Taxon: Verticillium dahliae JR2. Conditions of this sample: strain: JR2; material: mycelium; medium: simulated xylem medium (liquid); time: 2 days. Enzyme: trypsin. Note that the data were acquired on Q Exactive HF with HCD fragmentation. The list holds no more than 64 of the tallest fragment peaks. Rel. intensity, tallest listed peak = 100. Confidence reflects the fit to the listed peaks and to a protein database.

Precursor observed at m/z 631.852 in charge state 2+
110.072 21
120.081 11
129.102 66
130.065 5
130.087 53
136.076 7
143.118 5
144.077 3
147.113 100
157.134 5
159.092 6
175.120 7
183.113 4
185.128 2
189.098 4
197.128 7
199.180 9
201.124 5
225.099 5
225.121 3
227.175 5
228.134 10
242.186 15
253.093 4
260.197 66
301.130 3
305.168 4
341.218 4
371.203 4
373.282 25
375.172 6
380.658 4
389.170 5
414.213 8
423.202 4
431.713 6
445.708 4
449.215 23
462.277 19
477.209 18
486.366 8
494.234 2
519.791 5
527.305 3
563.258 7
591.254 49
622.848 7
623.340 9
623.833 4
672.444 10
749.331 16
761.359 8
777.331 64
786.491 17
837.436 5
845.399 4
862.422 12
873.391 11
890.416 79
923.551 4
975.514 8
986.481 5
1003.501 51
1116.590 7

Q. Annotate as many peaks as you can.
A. Imm-H at 110.072, y_1-H2O at 129.102, y_1-NH3 at 130.087, y_1 at 147.113, Imm-W at 159.092, a_2 at 197.128, int. LL-CO at 199.180, int. DH-CO at 225.099, b_2 at 225.121, int. LL at 227.175, y_2-H2O at 242.186, int. DH at 253.093, y_2 at 260.197, int. NW at 301.130, y_3 at 373.282, b_6-NH3^2 at 380.658, b_6^2 at 389.170, int. NWL at 414.213, b_7^2 at 445.708, a_4 at 449.215, y_7^2 at 462.277, b_4 at 477.209, y_4 at 486.366, y_8^2 at 519.791, a_5 at 563.258, b_5 at 591.254, prec-H2O^2 at 622.848, prec-NH3^2 at 623.340, y_5 at 672.444, b_6 at 777.331, y_6 at 786.491, a_7 at 862.422, b_7-NH3 at 873.391, b_7 at 890.416, y_7 at 923.551, b_8-NH3 at 986.481, b_8 at 1003.501, b_9 at 1116.590

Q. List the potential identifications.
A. [Gln->pyro-Glu]-QLDHNWLLLK
Certainty: 99%

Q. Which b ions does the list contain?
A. b2, b4, b5, b6, b7, b8 and b9.

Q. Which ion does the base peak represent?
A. At m/z 147.113: y_1, corresponding to the last residue (K), charge 1+.

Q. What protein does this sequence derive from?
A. Probable Xaa-Pro aminopeptidase P (BJF96_g1071, A0AA44WRQ0), residues 80 to 89; the same sequence is also encoded elsewhere (other genes: 1).